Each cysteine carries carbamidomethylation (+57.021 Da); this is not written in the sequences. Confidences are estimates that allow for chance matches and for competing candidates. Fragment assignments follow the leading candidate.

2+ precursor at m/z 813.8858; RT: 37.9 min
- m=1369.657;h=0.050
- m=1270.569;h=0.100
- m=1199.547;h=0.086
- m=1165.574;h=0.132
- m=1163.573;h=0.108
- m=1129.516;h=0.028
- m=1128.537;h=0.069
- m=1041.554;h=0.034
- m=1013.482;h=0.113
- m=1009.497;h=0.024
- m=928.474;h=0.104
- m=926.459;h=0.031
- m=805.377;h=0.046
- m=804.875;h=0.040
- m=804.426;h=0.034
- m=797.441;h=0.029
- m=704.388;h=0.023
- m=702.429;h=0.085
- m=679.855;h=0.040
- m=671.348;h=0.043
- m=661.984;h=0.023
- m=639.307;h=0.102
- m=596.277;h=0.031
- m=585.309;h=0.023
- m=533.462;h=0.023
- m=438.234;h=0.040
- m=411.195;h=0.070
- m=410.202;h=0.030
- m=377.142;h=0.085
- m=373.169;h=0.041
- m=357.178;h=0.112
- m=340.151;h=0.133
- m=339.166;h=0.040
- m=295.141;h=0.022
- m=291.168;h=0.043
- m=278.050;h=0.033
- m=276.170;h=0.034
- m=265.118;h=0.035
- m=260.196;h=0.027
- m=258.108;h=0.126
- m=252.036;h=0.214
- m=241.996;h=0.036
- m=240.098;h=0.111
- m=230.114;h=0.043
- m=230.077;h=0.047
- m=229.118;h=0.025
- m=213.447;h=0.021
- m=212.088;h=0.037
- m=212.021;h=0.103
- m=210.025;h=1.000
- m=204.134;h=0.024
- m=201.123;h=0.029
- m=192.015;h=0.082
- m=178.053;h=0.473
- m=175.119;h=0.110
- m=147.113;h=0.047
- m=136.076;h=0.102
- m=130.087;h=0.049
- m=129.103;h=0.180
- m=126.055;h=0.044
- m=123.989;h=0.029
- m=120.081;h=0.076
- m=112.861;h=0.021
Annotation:
129.103 y1-H2O
340.151 b3-NH3
258.108 b2
1013.482 y10
357.178 b3
240.098 b2-H2O
639.307 y6
1270.569 y13
1199.547 y12
120.081 imm(F)
411.195 b4-NH3
1128.537 y11
1369.657 y14
130.087 y1-NH3
147.113 y1
805.377 p-NH3 2+
230.114 a2
804.875 p-H2O 2+
339.166 b3-H2O
276.170 y2-H2O
596.277 b6-H2O
926.459 y9
410.202 b4-H2O
What it could be:
1. QEVAADSSSISGSNFK	0.99
PTMs: none | Formula: C67H107N19O28 | Monoisotopic mass: 1625.7533 Da | Matched intensity: 33% | Bond coverage: 8 of 15 | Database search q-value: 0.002 | Order not shown by the fragments: Q1-E2, S8-I10, S11-F15

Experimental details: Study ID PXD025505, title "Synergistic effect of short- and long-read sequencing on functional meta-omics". Conditions of this sample: organism: human gut metagenome; material: feces; clinical group: healthy; extract: protein fraction from sequential DNA/RNA/protein extraction, in-gel tryptic digest. The sample was digested using trypsin. MS used: Q Exactive HF.